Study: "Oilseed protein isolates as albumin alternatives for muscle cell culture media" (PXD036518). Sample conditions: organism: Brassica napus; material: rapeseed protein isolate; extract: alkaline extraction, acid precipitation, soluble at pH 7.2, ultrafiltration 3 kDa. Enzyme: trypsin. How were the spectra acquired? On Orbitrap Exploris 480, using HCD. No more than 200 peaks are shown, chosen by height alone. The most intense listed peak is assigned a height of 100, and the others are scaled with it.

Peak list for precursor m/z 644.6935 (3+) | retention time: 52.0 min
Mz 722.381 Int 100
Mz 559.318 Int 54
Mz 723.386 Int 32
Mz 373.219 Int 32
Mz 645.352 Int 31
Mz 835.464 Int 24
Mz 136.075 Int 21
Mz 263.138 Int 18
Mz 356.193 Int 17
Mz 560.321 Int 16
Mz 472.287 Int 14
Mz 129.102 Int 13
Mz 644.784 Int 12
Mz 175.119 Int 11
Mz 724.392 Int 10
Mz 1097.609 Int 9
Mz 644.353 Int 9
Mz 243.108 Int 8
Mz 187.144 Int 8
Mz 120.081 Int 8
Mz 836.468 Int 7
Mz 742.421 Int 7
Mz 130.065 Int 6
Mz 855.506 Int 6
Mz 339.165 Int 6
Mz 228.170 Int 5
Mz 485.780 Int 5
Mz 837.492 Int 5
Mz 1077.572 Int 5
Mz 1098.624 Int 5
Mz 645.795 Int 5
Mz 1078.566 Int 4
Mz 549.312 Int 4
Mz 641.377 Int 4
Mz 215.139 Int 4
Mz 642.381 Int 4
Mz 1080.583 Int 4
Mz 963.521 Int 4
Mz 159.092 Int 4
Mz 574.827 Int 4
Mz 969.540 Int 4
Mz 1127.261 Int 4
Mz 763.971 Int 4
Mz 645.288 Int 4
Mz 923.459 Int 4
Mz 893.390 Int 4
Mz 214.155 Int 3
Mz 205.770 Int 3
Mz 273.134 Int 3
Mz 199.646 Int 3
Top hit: VKNWLTINQLYSVPTR
Confidence: 98%
Modified residues: none
Mass error: -2.2 ppm
Explained intensity: 73%
Backbone bonds with an ion: 11 of 15
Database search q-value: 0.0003
Measured neutral mass: 1931.059 Da
Peak labels:
Imm-Y	136.075
Imm-W	159.092
y1	175.119
int(LT-CO)	187.144
int(LT)	215.139
b2	228.170
int(NQ)	243.108
y3-NH3	356.193
y3	373.219
y4	472.287
b9 2+	549.312
y5	559.318
y5 M+1	560.321
b5	641.377
y6	722.381
y6 M+1	723.386
y6 M+2	724.392
b6	742.421
y7	835.464
y7 M+1	836.468
b7-H2O	837.492
b7	855.506
y8	963.521
b8	969.540
y9	1077.572
y9 M+1	1078.566
b9-NH3	1080.583
b9	1097.609